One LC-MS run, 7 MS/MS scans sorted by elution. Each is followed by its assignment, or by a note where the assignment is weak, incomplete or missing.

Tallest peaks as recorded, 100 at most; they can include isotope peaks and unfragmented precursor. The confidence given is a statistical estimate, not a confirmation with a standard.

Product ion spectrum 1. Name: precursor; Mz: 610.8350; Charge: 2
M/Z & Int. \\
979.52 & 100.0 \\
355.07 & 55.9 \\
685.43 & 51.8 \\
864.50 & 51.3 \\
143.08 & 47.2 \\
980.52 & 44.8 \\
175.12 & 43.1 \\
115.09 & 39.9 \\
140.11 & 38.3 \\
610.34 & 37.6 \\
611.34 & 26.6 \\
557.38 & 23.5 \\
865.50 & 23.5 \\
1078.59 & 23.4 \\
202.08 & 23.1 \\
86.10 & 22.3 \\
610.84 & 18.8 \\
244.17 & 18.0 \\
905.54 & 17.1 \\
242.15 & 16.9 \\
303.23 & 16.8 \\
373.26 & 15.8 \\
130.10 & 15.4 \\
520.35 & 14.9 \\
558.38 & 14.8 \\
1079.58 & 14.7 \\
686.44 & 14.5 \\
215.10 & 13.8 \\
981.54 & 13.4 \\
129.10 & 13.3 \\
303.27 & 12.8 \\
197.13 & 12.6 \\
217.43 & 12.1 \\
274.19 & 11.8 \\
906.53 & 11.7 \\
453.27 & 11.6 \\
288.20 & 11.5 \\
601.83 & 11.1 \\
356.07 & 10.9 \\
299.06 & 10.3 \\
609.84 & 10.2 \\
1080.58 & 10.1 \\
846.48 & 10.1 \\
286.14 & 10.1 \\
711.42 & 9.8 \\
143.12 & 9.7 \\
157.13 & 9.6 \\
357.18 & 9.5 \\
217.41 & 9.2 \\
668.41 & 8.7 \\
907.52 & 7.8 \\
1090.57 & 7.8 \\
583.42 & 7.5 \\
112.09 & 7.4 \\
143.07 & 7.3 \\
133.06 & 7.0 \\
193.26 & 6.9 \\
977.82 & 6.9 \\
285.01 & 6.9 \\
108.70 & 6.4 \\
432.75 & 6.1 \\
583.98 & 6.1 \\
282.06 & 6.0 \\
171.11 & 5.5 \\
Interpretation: AAVDYQK(lac)VVR
Confidence: 70%
Neutral mass: 1219.655 Da
Matched peaks: 112.09 = immonium R-NH3 | 115.09 = a2 | 143.08 = b2 | 143.12 = internal AV-CO | 171.11 = internal AV | 175.12 = y1 | 215.10 = internal VD | 242.15 = b3 | 274.19 = y2 | 286.14 = internal AVD | 357.18 = b4 | 373.26 = y3 | 432.75 = y6(2+) | 601.83 = p-H2O(2+) | 610.84 = p(2+) | 864.50 = y6 | 865.50 = y6+i | 979.52 = y7 | 980.52 = y7+i | 1078.59 = y8 | 1079.58 = y8+i | 1080.58 = y8+2i

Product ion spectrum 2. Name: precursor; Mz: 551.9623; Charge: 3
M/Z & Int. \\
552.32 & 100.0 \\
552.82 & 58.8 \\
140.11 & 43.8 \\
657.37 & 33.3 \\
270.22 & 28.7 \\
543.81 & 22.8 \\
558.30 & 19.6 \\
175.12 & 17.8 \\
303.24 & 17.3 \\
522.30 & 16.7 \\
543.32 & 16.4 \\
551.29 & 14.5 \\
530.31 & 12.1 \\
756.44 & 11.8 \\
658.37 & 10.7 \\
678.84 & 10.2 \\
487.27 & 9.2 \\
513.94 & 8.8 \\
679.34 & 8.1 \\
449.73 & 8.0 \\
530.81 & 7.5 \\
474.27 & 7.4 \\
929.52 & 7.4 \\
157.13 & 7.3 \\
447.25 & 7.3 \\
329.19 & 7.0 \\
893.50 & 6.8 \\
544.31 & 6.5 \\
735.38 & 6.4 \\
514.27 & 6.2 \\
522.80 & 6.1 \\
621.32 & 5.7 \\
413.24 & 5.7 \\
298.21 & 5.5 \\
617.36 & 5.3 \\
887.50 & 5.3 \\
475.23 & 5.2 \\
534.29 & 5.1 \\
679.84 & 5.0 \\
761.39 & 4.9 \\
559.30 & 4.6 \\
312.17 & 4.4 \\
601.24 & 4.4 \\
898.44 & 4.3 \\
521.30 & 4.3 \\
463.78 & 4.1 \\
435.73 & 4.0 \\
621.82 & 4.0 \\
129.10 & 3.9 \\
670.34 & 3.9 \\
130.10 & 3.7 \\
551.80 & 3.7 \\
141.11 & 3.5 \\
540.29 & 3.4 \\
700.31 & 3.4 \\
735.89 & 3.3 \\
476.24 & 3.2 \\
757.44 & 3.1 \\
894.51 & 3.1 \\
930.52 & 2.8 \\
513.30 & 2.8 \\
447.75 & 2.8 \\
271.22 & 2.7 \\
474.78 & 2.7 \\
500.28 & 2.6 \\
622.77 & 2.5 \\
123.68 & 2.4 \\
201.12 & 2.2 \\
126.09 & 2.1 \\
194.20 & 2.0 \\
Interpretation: K(prop)LDYGQHVVAGTPGR
Confidence: 55%
Runners-up: (prop)-KLDYGQHVVAGTPGR (30%)
Neutral mass: 1652.865 Da
Matched peaks (top candidate): 157.13 = a1 | 175.12 = y1 | 270.22 = a2 | 271.22 = a2+i | 298.21 = b2 | 312.17 = y3-NH3 | 329.19 = y3 | 413.24 = b3 | 447.25 = y9(2+) | 447.75 = y9(2+)+i | 449.73 = b7(2+) | 487.27 = y5 | 540.29 = y6-H2O | 558.30 = y6 | 559.30 = y6+i | 621.32 = y12(2+) | 657.37 = y7 | 658.37 = y7+i | 678.84 = y13(2+) | 679.34 = y13(2+)+i | 679.84 = y13(2+)+2i | 735.38 = y14(2+) | 756.44 = y8 | 757.44 = y8+i | 761.39 = b6 | 893.50 = y9 | 898.44 = b7

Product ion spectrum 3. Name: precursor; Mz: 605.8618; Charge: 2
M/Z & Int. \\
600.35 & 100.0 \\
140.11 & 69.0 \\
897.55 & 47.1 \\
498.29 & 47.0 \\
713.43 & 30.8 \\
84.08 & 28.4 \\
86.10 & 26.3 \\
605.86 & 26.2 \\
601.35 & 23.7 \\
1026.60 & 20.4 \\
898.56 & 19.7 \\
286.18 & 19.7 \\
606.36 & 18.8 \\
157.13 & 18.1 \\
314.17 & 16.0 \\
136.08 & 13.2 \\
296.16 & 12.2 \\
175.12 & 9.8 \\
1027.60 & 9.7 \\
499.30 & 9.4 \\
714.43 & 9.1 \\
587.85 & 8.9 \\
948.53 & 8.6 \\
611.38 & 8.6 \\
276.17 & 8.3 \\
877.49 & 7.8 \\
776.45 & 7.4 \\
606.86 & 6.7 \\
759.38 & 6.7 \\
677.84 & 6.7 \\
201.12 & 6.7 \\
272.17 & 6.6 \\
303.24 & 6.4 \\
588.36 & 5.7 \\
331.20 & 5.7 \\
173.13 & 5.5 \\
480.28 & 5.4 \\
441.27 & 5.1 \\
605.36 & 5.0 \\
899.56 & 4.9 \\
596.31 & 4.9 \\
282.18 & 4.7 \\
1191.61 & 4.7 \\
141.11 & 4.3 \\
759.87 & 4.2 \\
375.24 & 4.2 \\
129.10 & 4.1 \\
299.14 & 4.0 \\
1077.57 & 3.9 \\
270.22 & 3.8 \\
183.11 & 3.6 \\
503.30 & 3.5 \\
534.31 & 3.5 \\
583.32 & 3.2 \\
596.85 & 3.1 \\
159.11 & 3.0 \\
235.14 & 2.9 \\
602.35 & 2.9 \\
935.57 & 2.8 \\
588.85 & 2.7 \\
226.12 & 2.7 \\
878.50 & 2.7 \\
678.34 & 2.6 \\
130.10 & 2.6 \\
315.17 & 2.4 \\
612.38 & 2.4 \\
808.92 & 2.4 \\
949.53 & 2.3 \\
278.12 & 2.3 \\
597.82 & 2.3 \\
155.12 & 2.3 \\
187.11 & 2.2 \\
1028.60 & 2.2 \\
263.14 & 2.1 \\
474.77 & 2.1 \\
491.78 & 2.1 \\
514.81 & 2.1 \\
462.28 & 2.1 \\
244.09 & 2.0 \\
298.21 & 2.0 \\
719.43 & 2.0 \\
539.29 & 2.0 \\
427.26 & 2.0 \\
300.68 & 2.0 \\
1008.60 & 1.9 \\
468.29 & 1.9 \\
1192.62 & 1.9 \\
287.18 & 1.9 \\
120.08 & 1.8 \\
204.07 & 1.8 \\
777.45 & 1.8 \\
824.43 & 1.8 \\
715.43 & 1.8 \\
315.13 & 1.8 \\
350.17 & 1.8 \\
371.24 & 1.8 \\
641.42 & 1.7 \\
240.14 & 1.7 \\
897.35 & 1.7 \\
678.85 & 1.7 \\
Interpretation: K(prop)EK(prop)LPQVTR
Confidence: 90%
Mods: propionylation on K1 and propionylation on K3; Precursor error: +0.8 ppm; Backbone bonds with an ion: 8 of 8; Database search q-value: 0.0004; Neutral mass: 1209.709 Da
Matched peaks: 86.10 = immonium L/I | 157.13 = a1 | 173.13 = internal VT-CO | 175.12 = y1 | 183.11 = internal VT-H2O | 201.12 = internal VT | 226.12 = internal PQ | 270.22 = internal K(prop)L-CO | 276.17 = y2 | 286.18 = a2 | 287.18 = a2+i | 296.16 = b2-H2O | 298.21 = internal K(prop)L | 300.68 = y5(2+) | 314.17 = b2 | 315.17 = b2+i | 375.24 = y3 | 427.26 = internal EK(prop)L | 468.29 = b7(2+) | 480.28 = b3-H2O | 498.29 = b3 | 499.30 = b3+i | 503.30 = y4 | 583.32 = y5-NH3 | 600.35 = y5 | 601.35 = y5+i | 602.35 = y5+2i | 605.86 = p(2+) | 606.36 = p(2+)+i | 606.86 = p(2+)+2i | 611.38 = b4 | 612.38 = b4+i | 713.43 = y6 | 714.43 = y6+i | 715.43 = y6+2i | 897.55 = y7 | 898.56 = y7+i | 899.56 = y7+2i | 1026.60 = y8 | 1027.60 = y8+i | 1028.60 = y8+2i

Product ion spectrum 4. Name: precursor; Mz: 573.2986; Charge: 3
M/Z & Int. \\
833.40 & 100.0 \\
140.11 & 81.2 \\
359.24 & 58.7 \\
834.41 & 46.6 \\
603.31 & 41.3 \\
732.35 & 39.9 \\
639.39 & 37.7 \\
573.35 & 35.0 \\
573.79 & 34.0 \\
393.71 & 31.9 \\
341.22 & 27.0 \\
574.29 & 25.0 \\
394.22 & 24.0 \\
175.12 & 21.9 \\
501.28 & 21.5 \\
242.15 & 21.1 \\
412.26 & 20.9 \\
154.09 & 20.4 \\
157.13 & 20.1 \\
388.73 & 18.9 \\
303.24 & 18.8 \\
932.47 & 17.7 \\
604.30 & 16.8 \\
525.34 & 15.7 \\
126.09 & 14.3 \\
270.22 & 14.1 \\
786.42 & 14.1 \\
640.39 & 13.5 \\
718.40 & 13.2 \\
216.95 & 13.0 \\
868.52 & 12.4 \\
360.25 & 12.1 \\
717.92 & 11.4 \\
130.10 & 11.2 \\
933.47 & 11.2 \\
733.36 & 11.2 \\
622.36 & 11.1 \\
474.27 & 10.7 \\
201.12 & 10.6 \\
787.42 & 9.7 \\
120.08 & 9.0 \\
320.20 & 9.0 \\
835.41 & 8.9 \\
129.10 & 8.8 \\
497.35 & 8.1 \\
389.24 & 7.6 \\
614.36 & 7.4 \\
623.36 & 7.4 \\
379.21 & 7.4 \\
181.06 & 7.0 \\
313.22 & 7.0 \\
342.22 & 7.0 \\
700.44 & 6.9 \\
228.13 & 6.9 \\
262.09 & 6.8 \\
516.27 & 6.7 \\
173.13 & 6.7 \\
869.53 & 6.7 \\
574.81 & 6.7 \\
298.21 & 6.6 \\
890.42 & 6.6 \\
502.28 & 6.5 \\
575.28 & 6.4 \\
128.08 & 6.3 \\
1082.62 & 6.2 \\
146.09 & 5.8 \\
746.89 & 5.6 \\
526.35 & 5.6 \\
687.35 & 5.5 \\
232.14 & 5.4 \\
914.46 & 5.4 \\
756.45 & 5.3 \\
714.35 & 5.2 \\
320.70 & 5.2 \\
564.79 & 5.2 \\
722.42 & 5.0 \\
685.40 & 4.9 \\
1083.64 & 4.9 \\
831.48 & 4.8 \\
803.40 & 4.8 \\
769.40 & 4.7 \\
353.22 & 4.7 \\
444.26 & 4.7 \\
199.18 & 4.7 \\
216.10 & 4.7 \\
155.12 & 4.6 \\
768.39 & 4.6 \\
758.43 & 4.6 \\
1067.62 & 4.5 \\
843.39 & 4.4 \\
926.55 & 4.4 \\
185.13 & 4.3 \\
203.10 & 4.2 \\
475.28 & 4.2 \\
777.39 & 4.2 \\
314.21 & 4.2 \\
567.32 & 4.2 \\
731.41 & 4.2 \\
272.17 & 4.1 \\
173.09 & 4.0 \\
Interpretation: (prop)-KGVAINM(ox)VTEEDK(prop)R
Confidence: 55%
Runners-up: K(prop)GVAINM(ox)VTEEDK(prop)R (30%)
Neutral mass: 1716.874 Da
Matched peaks (top candidate): 157.13 = a1 | 173.13 = internal VT-CO | 175.12 = y1 | 185.13 = b1 | 201.12 = internal VT | 228.13 = internal IN | 242.15 = b2 | 262.09 = internal NM(ox) | 313.22 = a3 | 320.20 = b6(2+) | 320.70 = b6(2+)+i | 341.22 = b3 | 342.22 = b3+i | 359.24 = y2 | 360.25 = y2+i | 393.71 = b7(2+) | 394.22 = b7(2+)+i | 412.26 = b4 | 474.27 = y3 | 497.35 = a5 | 525.34 = b5 | 603.31 = y4 | 622.36 = b6-NH3 | 623.36 = b6-NH3+i | 639.39 = b6 | 640.39 = b6+i | 722.42 = b7-CH4SO | 732.35 = y5 | 733.36 = y5+i | 786.42 = b7 | 787.42 = b7+i | 833.40 = y6 | 834.41 = y6+i | 914.46 = y7-H2O | 932.47 = y7 | 933.47 = y7+i

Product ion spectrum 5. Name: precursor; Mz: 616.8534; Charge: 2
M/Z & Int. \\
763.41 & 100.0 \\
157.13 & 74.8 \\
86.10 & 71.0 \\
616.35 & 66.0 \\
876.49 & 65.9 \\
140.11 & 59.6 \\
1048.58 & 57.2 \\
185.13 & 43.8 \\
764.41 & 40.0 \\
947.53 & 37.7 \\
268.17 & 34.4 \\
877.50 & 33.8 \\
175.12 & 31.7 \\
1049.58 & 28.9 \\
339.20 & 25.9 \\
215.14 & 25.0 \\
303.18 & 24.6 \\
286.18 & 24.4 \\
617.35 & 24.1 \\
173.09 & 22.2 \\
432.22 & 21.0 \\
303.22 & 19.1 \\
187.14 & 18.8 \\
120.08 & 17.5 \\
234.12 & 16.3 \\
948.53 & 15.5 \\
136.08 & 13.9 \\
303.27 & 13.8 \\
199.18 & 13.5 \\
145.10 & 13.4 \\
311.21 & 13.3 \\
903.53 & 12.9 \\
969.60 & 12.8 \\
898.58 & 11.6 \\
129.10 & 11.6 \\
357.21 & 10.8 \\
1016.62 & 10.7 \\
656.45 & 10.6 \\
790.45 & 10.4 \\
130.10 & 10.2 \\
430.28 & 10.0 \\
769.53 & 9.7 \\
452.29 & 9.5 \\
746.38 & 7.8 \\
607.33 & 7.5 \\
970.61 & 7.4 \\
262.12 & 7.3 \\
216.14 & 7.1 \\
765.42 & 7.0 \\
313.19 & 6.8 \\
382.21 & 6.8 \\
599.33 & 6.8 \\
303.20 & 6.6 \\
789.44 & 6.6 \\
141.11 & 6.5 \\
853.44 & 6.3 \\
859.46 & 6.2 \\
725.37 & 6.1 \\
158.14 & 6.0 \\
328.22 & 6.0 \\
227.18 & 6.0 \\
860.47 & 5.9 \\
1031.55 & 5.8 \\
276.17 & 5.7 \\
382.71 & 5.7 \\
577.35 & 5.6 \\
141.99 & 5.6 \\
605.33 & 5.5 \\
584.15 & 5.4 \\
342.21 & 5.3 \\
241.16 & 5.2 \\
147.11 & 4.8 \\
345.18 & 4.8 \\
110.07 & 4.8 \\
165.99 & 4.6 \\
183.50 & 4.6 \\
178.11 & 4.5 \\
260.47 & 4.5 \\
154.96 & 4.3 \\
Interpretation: ALTALFK(prop)EQR
Confidence: 90%
Mods: propionylation on K7; Precursor error: -0.2 ppm; Backbone bonds with an ion: 7 of 9; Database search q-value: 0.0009; Neutral mass: 1231.692 Da
Matched peaks: 86.10 = immonium L/I | 120.08 = immonium F | 145.10 = internal TA-CO | 157.13 = a2 | 158.14 = a2+i | 173.09 = internal TA | 175.12 = y1 | 185.13 = b2 | 187.14 = internal LT-CO | 215.14 = internal LT | 216.14 = internal LT+i | 268.17 = b3-H2O | 286.18 = b3 | 303.18 = y2 | 339.20 = b4-H2O | 357.21 = b4 | 382.21 = y5(2+) | 382.71 = y5(2+)+i | 432.22 = y3 | 452.29 = b5-H2O | 746.38 = y5-NH3 | 763.41 = y5 | 764.41 = y5+i | 765.42 = y5+2i | 876.49 = y6 | 877.50 = y6+i | 947.53 = y7 | 948.53 = y7+i | 1031.55 = y8-NH3 | 1048.58 = y8 | 1049.58 = y8+i

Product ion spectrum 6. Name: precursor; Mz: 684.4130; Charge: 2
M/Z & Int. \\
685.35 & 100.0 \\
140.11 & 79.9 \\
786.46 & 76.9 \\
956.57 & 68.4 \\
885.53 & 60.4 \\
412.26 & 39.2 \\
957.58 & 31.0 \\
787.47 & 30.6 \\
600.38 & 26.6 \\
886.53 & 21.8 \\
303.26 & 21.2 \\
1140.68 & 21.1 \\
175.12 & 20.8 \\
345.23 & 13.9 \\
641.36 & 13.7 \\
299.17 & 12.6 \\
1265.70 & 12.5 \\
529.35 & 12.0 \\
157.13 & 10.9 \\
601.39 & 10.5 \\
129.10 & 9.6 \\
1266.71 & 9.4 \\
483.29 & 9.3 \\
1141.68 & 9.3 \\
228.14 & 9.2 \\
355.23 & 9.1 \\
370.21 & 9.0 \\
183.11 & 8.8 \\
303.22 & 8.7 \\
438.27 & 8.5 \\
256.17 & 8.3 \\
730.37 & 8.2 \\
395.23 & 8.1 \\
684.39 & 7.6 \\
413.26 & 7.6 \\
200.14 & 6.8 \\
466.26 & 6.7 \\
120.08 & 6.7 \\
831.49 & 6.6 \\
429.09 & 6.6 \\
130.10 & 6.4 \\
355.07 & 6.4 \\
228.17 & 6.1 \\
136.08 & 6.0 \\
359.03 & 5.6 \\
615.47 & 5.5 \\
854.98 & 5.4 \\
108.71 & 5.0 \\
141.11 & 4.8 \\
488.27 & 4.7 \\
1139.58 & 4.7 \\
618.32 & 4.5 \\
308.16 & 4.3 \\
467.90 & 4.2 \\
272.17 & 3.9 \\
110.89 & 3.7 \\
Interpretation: LNK(prop)AVWAK(prop)GIR
Confidence: 90%
Mods: propionylation on K3 and propionylation on K8; Precursor error: +2.1 ppm; Backbone bonds with an ion: 8 of 10; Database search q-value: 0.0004; Neutral mass: 1366.811 Da
Matched peaks: 175.12 = y1 | 200.14 = a2 | 228.14 = b2 | 228.17 = internal K(prop)A-CO | 256.17 = internal K(prop)A | 299.17 = internal NK(prop) | 345.23 = y3 | 355.23 = internal K(prop)AV | 370.21 = internal NK(prop)A | 395.23 = b3-NH3 | 412.26 = b3 | 413.26 = b3+i | 466.26 = b4-NH3 | 483.29 = b4 | 529.35 = y4 | 600.38 = y5 | 601.39 = y5+i | 786.46 = y6 | 787.47 = y6+i | 885.53 = y7 | 886.53 = y7+i | 956.57 = y8 | 957.58 = y8+i | 1140.68 = y9 | 1141.68 = y9+i

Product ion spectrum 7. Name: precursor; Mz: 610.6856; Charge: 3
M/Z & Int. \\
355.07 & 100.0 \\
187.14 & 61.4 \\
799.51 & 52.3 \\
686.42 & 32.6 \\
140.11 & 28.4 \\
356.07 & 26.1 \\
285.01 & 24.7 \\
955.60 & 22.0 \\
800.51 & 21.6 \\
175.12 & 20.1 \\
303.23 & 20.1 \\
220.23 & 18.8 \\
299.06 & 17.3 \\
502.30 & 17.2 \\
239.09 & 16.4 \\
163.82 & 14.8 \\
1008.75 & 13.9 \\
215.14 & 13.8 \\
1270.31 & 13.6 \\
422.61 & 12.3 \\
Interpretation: TLATDILM(ox)GVLK(prop)EVVR
Confidence: 40%
Neutral mass: 1829.035 Da
Matched peaks: 175.12 = y1 | 187.14 = a2 | 215.14 = b2 | 502.30 = y4 | 686.42 = y5 | 799.51 = y6 | 800.51 = y6+i | 955.60 = y8

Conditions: The origin of the sample is Homo sapiens. Experimental condition: run type: blank. Digest: trypsin. Instrument: Q Exactive HF; fragmentation: HCD.